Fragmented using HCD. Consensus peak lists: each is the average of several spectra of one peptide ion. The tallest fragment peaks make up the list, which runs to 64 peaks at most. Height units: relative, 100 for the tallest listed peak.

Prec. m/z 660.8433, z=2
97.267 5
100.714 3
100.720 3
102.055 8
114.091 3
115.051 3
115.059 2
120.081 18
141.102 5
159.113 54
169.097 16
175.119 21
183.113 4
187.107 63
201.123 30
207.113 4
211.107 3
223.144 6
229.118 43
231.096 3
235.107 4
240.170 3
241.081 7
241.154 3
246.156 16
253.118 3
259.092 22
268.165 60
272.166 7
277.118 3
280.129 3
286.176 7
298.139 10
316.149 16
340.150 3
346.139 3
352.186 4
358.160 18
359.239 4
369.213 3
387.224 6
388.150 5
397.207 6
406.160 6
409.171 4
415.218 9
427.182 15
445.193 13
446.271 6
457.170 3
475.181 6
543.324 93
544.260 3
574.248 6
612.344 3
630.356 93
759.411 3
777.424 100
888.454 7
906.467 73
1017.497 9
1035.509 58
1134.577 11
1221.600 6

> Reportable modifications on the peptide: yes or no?
No, nothing to report.

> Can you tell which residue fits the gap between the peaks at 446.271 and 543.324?
A residue mass of 97.053, that of proline (P), matches the observed gap of 97.053.

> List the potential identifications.
VSVEEFSPSIAR - 99%

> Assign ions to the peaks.
102.055 (imm E) | 120.081 (imm F) | 159.113 (a2) | 169.097 (b2-H2O) | 175.119 (y1) | 183.113 (internal SI-H2O) | 187.107 (b2) | 201.123 (internal SI) | 207.113 (internal FS-CO) | 211.107 (internal VE-H2O) | 229.118 (internal VE) | 231.096 (internal EE-CO) | 235.107 (internal FS) | 241.081 (internal EE-H2O) | 246.156 (y2) | 259.092 (internal EE) | 268.165 (b3-H2O) | 277.118 (internal EF) | 286.176 (b3) | 298.139 (internal SVE-H2O) | 316.149 (internal SVE) | 340.150 (internal VEE-H2O) | 358.160 (internal VEE) | 359.239 (y3) | 369.213 (internal PSIA) | 387.224 (a4) | 388.150 (internal EEF-H2O) | 397.207 (b4-H2O) | 406.160 (internal EEF) | 415.218 (b4) | 445.193 (internal SVEE) | 446.271 (y4) | 543.324 (y5) | 544.260 (b5) | 612.344 (y6-H2O) | 630.356 (y6) | 759.411 (y7-H2O) | 777.424 (y7) | 888.454 (y8-H2O) | 906.467 (y8) | 1017.497 (y9-H2O) | 1035.509 (y9) | 1134.577 (y10) | 1221.600 (y11)

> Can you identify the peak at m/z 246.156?
Assignment for m/z 246.156: y2, i.e. the last 2 residues (AR), charge 1+.